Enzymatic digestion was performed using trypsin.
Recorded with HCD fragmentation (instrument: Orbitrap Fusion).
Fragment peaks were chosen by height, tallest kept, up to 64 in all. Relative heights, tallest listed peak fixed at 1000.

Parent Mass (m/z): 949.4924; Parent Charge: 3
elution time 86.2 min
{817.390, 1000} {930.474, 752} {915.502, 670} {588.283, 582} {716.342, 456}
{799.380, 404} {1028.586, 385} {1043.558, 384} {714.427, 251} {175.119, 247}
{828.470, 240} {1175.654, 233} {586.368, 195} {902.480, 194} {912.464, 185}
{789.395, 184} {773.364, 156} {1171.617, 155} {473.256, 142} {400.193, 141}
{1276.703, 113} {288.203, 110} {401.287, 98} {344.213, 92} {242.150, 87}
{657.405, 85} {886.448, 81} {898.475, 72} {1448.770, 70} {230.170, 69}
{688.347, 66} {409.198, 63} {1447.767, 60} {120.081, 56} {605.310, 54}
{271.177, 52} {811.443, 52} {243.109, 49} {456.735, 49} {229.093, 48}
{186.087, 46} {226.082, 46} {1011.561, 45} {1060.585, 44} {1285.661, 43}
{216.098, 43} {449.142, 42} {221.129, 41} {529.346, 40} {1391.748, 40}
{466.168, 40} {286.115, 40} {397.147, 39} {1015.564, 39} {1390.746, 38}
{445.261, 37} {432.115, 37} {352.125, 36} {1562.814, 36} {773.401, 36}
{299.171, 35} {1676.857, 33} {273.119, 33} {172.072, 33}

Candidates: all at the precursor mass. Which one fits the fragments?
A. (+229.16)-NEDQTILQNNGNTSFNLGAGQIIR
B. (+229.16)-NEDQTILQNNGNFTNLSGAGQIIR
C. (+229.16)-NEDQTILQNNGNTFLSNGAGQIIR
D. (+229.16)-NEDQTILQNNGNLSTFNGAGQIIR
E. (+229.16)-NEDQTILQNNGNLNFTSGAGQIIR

C: (+229.16)-NEDQTILQNNGNTFLSNGAGQIIR. How many b and y ions match? 20 for A, 20 for B, 23 for C, 20 for D and 19 for E.

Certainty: confident
Marked peaks: 175.119 (y1 +R) | 288.203 (y2 +I) | 401.287 (y3 +I) | 529.346 (y4 +Q) | 586.368 (y5 +G) | 657.405 (y6 +A) | 714.427 (y7 +G) | 828.470 (y8 +N) | 915.502 (y9 +S) | 1028.586 (y10 +L) | 1175.654 (y11 +F) | 1276.703 (y12 +T) | 1390.746 (y13 +N) | 1447.767 (y14 +G) | 344.213 (b1 +(+229.16)-N) | 473.256 (b2 +E) | 588.283 (b3 +D) | 716.342 (b4 +Q) | 817.390 (b5 +T) | 930.474 (b6 +I) | 1043.558 (b7 +L) | 1171.617 (b8 +Q) | 1285.661 (b9 +N) | 271.177 (y2-NH3) | 811.443 (y8-NH3) | 898.475 (y9-NH3) | 1011.561 (y10-NH3) | 799.380 (b5-H2O) | 912.464 (b6-H2O) | 445.261 (a2) | 688.347 (a4) | 789.395 (a5) | 902.480 (a6) | 1015.564 (a7) | 172.072 (internal NG) | 186.087 (internal GQ) | 216.098 (internal NT) | 229.093 (internal NN) | 242.150 (internal LQ) | 243.109 (internal QN) | 273.119 (internal GNT) | 286.115 (internal NNG) | 299.171 (internal GQI) | 120.081 (imm. F) | 230.170 (tag ion) | 1391.748 (y13 13C) | 1448.770 (y14 13C)